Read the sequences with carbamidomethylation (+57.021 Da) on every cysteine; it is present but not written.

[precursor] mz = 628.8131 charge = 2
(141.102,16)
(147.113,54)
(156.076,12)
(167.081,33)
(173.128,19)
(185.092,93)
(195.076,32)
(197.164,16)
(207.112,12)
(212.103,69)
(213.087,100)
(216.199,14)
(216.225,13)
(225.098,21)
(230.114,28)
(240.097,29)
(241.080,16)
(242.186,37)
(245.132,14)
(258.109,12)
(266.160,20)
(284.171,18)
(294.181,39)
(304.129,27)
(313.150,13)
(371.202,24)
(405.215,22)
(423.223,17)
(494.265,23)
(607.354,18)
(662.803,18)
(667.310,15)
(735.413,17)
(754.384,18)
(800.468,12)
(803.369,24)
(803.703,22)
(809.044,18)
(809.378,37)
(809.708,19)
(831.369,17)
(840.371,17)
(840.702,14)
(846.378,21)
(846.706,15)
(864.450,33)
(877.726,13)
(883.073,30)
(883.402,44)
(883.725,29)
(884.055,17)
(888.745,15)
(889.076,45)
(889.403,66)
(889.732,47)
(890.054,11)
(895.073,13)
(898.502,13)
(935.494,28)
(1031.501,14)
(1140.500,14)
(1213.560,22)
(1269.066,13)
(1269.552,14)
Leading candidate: ASYAEQLSM(ox)LK
Match confidence: 50%
Other candidates: SFSAEQIAEFK (35%)
The fragments do not clearly separate these candidates.
Peak assignments, taking the likeliest candidate:
147.113 y(1)
494.265 y(4)
607.354 y(5)
735.413 y(6)
864.450 y(7)
935.494 y(8)
242.186 y(2)-18
304.129 b(3)-18

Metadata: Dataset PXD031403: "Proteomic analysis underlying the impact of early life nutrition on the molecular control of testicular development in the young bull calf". The sample was sourced from Bos taurus. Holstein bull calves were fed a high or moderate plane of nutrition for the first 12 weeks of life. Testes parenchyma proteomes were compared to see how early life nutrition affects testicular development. The sample: material: testes parenchyma. The proteins underwent trypsin digestion. How were the spectra acquired? On Q Exactive, using HCD.